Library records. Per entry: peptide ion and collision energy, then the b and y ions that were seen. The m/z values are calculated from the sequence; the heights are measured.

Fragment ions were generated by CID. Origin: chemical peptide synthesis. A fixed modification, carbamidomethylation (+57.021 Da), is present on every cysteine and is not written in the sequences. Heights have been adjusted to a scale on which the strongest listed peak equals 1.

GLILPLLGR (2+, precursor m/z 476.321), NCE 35
171.113(0.042) b_2
175.119(0.007) y_1
232.140(0.038) y_2
278.184(0.037) y_5++
284.197(0.332) b_3
334.726(0.039) y_6++
345.224(0.020) y_3
391.268(0.156) y_7++
397.281(0.580) b_4
447.810(0.013) y_8++
458.309(0.022) y_4
494.334(0.008) b_5
555.361(1.000) y_5
607.418(0.016) b_6
668.445(0.395) y_6
720.502(0.043) b_7
777.523(0.012) b_8
781.529(0.165) y_7

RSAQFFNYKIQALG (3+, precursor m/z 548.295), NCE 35
158.092(0.001) b_3++
189.123(0.025) y_2
222.122(0.002) b_4++
244.140(0.002) b_2
260.160(0.018) y_3
295.656(0.005) b_5++
315.178(0.001) b_3
315.203(0.001) y_6++
369.190(0.053) b_6++
388.219(0.014) y_4
396.734(0.015) y_7++
426.212(0.049) b_7++
443.236(0.023) b_4
453.756(0.038) y_8++
501.303(0.024) y_5
507.743(0.053) b_8++
527.290(0.022) y_9++
571.791(0.022) b_9++
590.305(0.066) b_5
600.824(0.006) y_10++
628.333(0.046) b_10++
629.398(0.051) y_6
664.854(0.003) y_11++
692.362(0.114) b_11++
700.372(0.006) y_12++
727.881(1.000) b_12++
737.373(0.027) b_6
784.423(0.048) b_13++
792.461(0.035) y_7
851.416(0.012) b_7
906.504(0.055) y_8
1014.479(0.011) b_8
1053.573(0.002) y_9
1142.574(0.001) b_9
1200.641(0.001) y_10

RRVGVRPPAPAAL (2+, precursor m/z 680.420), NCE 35
203.139(0.002) y_2
274.176(0.003) y_3
313.210(0.019) b_2
362.738(0.004) b_6++
371.229(0.069) y_4
411.264(0.006) b_7++
412.278(0.011) b_3
442.266(0.009) y_5
446.274(0.005) y_9++
469.299(0.009) b_4
495.309(0.054) b_9++
524.319(0.011) y_11++
539.319(0.011) y_6
543.836(0.006) b_10++
568.368(0.022) b_5
579.354(0.025) b_11++
602.370(1.000) y_12++
636.372(0.412) y_7
724.469(0.074) b_6
792.473(0.022) y_8
821.522(0.003) b_7
891.541(0.019) y_9
918.574(0.001) b_8
948.562(0.082) y_10
989.612(0.001) b_9
1047.631(0.332) y_11
1086.664(0.001) b_10
1157.701(0.002) b_11
1203.732(0.047) y_12
1228.739(0.006) b_12

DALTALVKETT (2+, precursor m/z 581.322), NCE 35
187.071(0.036) b_2
221.113(0.091) y_2
289.163(0.001) y_5++
300.155(0.119) b_3
350.156(0.082) y_3
381.224(0.003) y_7++
401.203(0.207) b_4
406.747(0.010) b_8++
431.748(0.007) y_8++
471.269(0.073) b_9++
472.240(0.235) b_5
478.251(0.757) y_4
488.290(0.079) y_9++
521.793(1.000) b_10++
523.808(0.012) y_10++
585.324(0.045) b_6
684.393(0.666) b_7
690.403(0.462) y_6
761.440(0.362) y_7
812.488(0.135) b_8
862.488(0.348) y_8
941.530(0.498) b_9
975.572(0.031) y_9
1042.578(0.562) b_10
1046.609(0.001) y_10

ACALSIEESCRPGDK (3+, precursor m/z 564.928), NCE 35
232.075(0.070) b_2
262.140(0.001) y_2
303.112(0.049) b_3
319.161(0.001) y_3
410.193(0.006) y_7++
416.196(0.023) b_4
416.214(0.023) y_4
474.714(0.010) y_8++
503.228(0.006) b_5
539.235(0.017) y_9++
572.315(0.001) y_5
595.777(0.043) y_10++
616.312(0.002) b_6
639.284(0.143) b_11++
639.293(0.143) y_11++
687.811(0.003) b_12++
695.835(0.312) y_12++
716.321(0.002) b_13++
731.354(1.000) y_13++
732.346(0.099) y_6
745.355(0.006) b_7
773.835(0.004) b_14++
811.369(0.042) y_14++
819.378(0.003) y_7
874.398(0.001) b_8
948.420(0.002) y_8
961.430(0.001) b_9
1077.463(0.001) y_9
1277.561(0.001) b_11
1277.579(0.001) y_11

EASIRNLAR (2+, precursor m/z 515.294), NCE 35
175.119(0.176) y_1
201.087(0.025) b_2
237.145(0.002) y_4++
246.156(0.047) y_2
279.156(0.002) b_5++
288.119(0.013) b_3
315.196(0.015) y_5++
336.177(0.003) b_6++
359.240(0.053) y_3
371.738(0.041) y_6++
392.719(0.007) b_7++
401.203(0.006) b_4
415.254(0.059) y_7++
428.238(0.015) b_8++
450.772(1.000) y_8++
473.283(0.195) y_4
557.304(0.039) b_5
629.384(0.010) y_5
671.347(0.029) b_6
742.468(0.004) y_6
784.431(0.051) b_7
829.500(0.010) y_7
855.468(0.327) b_8
900.537(0.006) y_8

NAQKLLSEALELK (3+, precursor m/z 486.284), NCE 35
147.113(0.026) y_1
186.087(0.148) b_2
195.123(0.002) y_3++
251.665(0.009) y_4++
260.197(0.216) y_2
278.166(0.013) b_5++
287.184(0.025) y_5++
314.146(0.058) b_3
334.708(0.136) b_6++
351.705(0.034) y_6++
378.224(0.071) b_7++
389.239(0.110) y_3
395.221(0.265) y_7++
442.241(0.222) b_4
442.745(0.222) b_8++
451.763(0.064) y_8++
478.264(0.334) b_9++
502.324(0.282) y_4
508.305(0.012) y_9++
534.806(0.057) b_10++
555.325(0.198) b_5
572.353(0.214) y_10++
573.361(0.390) y_5
599.327(0.201) b_11++
636.382(1.000) y_11++
655.869(0.034) b_12++
668.409(0.267) b_6
671.901(0.138) y_12++
702.403(0.144) y_6
755.441(0.039) b_7
789.435(0.428) y_7
884.484(0.012) b_8
902.519(0.018) y_8
955.521(0.022) b_9
1015.603(0.010) y_9
1068.605(0.002) b_10
1197.647(0.005) b_11

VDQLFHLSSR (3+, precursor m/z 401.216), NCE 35
131.579(0.001) y_2++
175.095(0.004) y_3++
175.119(0.004) y_1
215.103(0.163) b_2
231.637(0.003) y_4++
262.151(0.006) y_2
300.167(0.071) y_5++
343.161(0.045) b_3
349.183(0.033) y_3
370.690(0.020) b_6++
373.701(0.179) y_6++
427.232(0.004) b_7++
430.243(0.147) y_7++
456.245(0.021) b_4
462.267(0.043) y_4
470.748(0.002) b_8++
494.272(0.529) y_8++
551.786(1.000) y_9++
599.326(0.014) y_5
603.314(0.007) b_5
740.373(0.003) b_6
746.394(0.018) y_6
859.478(0.003) y_7

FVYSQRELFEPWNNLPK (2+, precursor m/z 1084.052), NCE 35
357.250(0.011) y_3
410.207(0.003) b_3
471.293(0.024) y_4
497.239(0.002) b_4
512.267(0.052) b_8++
585.336(0.029) y_5
585.801(0.029) b_9++
625.298(0.120) b_5
629.335(0.001) y_10++
650.322(0.002) b_10++
693.856(0.003) y_11++
698.848(0.002) b_11++
771.415(0.020) y_6
781.399(0.043) b_6
791.888(0.005) b_12++
848.910(0.022) b_13++
868.468(0.420) y_7
879.452(0.033) y_14++
905.931(0.047) b_14++
910.442(0.061) b_7
962.473(0.123) b_15++
997.510(0.084) y_8
1010.518(0.017) y_16++
1010.999(0.017) b_16++
1023.526(0.134) b_8
1144.579(0.065) y_9
1170.594(0.266) b_9
1257.663(0.033) y_10
1299.637(1.000) b_10
1386.705(0.025) y_11
1396.690(0.021) b_11
1542.806(0.012) y_12
1582.769(0.065) b_12
1670.865(0.004) y_13
1696.812(0.047) b_13
1757.897(0.004) y_14
1810.855(0.047) b_14
1920.960(0.003) y_15
1923.939(0.233) b_15

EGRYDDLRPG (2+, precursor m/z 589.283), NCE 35
173.092(0.012) y_2
187.071(0.004) b_2
279.156(0.004) y_5++
311.135(0.002) b_5++
329.193(0.029) y_3
343.172(0.025) b_3
418.201(0.001) y_7++
425.190(0.013) b_7++
442.277(1.000) y_4
496.251(0.031) y_8++
503.241(0.175) b_8++
506.236(0.045) b_4
524.762(0.206) y_9++
551.767(0.181) b_9++
557.304(0.264) y_5
621.263(0.221) b_5
672.331(0.052) y_6
736.290(0.908) b_6
835.394(0.040) y_7
849.374(0.008) b_7
1005.475(0.008) b_8
1048.517(0.001) y_9

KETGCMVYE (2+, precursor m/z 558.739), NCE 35
208.611(0.001) b_4++
258.145(0.033) b_2
311.124(0.583) y_2
354.146(0.006) b_6++
359.193(0.024) b_3
403.680(0.040) b_7++
410.192(0.043) y_3
416.214(0.015) b_4
485.212(0.341) b_8++
541.233(0.193) y_4
576.245(0.074) b_5
701.263(0.014) y_5
707.285(0.092) b_6
758.285(0.057) y_6
806.354(1.000) b_7
859.332(0.452) y_7
969.417(0.478) b_8
988.375(0.451) y_8

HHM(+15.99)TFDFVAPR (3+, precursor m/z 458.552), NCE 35
136.589(0.001) y_2++
138.066(0.001) b_2++
172.108(0.008) y_3++
175.119(0.043) y_1
211.584(0.007) b_3++
221.642(0.050) y_4++
262.108(0.048) b_4++
272.172(0.144) y_2
275.125(0.038) b_2
295.176(0.198) y_5++
335.642(0.167) b_5++
343.209(1.000) y_3
352.690(0.037) y_6++
393.155(0.823) b_6++
422.160(0.031) b_3
426.224(0.068) y_7++
442.277(0.606) y_4
466.690(0.469) b_7++
476.748(0.005) y_8++
516.224(0.541) b_8++
523.208(0.079) b_4
551.742(0.100) b_9++
589.346(0.330) y_5
600.269(0.003) b_10++
618.795(0.006) y_10++
670.277(0.082) b_5
704.373(0.314) y_6
785.304(0.240) b_6
851.441(0.011) y_7
932.372(0.112) b_7
952.489(0.001) y_8
1031.440(0.004) b_8

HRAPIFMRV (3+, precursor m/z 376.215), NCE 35
118.086(0.032) y_1
147.587(0.039) b_2++
183.106(0.064) b_3++
203.118(0.014) y_3++
231.632(0.128) b_4++
274.187(1.000) y_2
276.652(0.121) y_4++
288.174(0.328) b_5++
294.167(0.036) b_2
333.194(0.007) y_5++
361.708(0.115) b_6++
365.204(0.070) b_3
381.720(0.012) y_6++
405.228(0.210) y_3
417.239(0.008) y_7++
427.229(0.022) b_7++
462.257(0.011) b_4
495.289(0.117) y_8++
505.279(0.050) b_8++
552.296(0.572) y_4
575.341(0.096) b_5
665.380(0.025) y_5
722.410(0.006) b_6
762.433(0.014) y_6
833.470(0.006) y_7
853.450(0.001) b_7

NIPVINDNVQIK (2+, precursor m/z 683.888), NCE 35
228.134(0.015) b_2
260.197(0.003) y_2
325.187(0.002) b_3
388.255(0.006) y_3
424.255(0.007) b_4
472.264(0.001) y_8++
487.324(0.003) y_4
521.798(0.001) y_9++
537.340(0.014) b_5
570.325(1.000) y_10++
601.367(0.005) y_5
626.867(0.007) y_11++
651.382(0.005) b_6
716.394(0.006) y_6
766.409(0.002) b_7
830.437(0.033) y_7
880.452(0.001) b_8
943.521(0.025) y_8
979.521(0.006) b_9
1042.589(0.005) y_9
1107.579(0.004) b_10
1139.642(0.128) y_10
1220.663(0.008) b_11
1252.726(0.001) y_11